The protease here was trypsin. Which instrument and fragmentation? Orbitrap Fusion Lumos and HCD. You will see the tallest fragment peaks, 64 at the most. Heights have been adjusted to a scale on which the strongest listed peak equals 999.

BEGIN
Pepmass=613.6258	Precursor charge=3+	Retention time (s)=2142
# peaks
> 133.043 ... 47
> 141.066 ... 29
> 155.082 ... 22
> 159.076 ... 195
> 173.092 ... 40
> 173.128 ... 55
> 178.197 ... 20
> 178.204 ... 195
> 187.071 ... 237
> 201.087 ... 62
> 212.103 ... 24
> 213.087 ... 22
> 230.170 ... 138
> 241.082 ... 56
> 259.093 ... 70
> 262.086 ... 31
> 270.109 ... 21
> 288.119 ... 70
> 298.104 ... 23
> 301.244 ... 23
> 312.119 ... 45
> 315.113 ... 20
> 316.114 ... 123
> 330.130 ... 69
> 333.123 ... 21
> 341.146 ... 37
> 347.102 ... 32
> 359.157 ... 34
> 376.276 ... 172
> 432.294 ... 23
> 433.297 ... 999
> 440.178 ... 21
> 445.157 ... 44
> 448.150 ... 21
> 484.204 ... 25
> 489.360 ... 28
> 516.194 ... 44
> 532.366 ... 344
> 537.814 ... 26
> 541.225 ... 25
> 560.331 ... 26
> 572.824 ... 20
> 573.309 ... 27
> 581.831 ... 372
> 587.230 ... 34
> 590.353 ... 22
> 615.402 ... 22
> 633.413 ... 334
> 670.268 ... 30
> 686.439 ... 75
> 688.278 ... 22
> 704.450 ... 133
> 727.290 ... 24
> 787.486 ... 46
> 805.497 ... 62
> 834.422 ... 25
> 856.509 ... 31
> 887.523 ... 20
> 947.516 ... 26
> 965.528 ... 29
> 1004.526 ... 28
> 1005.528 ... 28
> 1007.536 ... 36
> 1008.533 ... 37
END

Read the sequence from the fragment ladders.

Precursor record: m/z 613.6258 | charge 3+ | neutral mass 1837.856 Da.

y series, read from the C-terminus, beginning at water plus a proton (19.018):
y1 376.276: +357.258 = K(+229.16)
y2 433.297: +57.021 = G
y3 532.366: +99.069 = V
y4 633.413: +101.047 = T
y5 704.450: +71.037 = A
y6 805.497: +101.047 = T
y7 965.528: +160.031 = C(+57.02)
Last y -> MH+ (whole peptide): 873.33 = a gap of unknown composition

The b series is read from the N-terminus and starts from a proton (1.007):
b? 187.071: +186.064 = maybe W, or A + D, or E + G; order not shown
b? 316.114: +129.043 = E
b? 445.157: +129.043 = E
b? 516.194: +71.037 = A
b? 587.230: +71.036 = A
b? 688.278: +101.048 = T

The complement of y 965.528 lies 186.06 from b 688.278: maybe W, or A + D, or E + G; order not shown

These singly charged ions give only part of the sequence: [186.064]EEAAT[186.06]C(+57.02)TATVGK(+229.16).

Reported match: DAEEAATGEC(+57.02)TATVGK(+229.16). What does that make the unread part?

- DA: calculated 186.064, observed 186.064
- GE: calculated 186.064, observed 186.06
Peptide mass: 1837.857 Da (calculated).

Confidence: very strong
What each peak is: 133.04 [immonium C(cam)], 155.08 [int AT-H2O], 159.08 [a2], 173.09 [int AT], 187.07 [b2], 201.09 [int AE], 230.17 [tag ion], 241.08 [int EE-H2O], 259.09 [int EE], 262.09 [int C(+57.02)T], 288.12 [a3], 298.10 [b3-H2O], 312.12 [int AEE-H2O], 315.11 [int C(+57.02)TA-H2O], 316.11 [b3], 330.13 [int AEE], 333.12 [int C(+57.02)TA], 347.10 [int GEC(+57.02)], 359.16 [int ATGE], 376.28 [y1], 433.30 [y2], 445.16 [b4], 448.15 [int TGEC(+57.02)], 516.19 [b5], 532.37 [y3], 587.23 [b6], 615.40 [y4-H2O], 633.41 [y4], 670.27 [b7-H2O], 686.44 [y5-H2O], 688.28 [b7], 704.45 [y5], 727.29 [b8-H2O], 787.49 [y6-H2O], 805.50 [y6], 947.52 [y7-H2O], 965.53 [y7]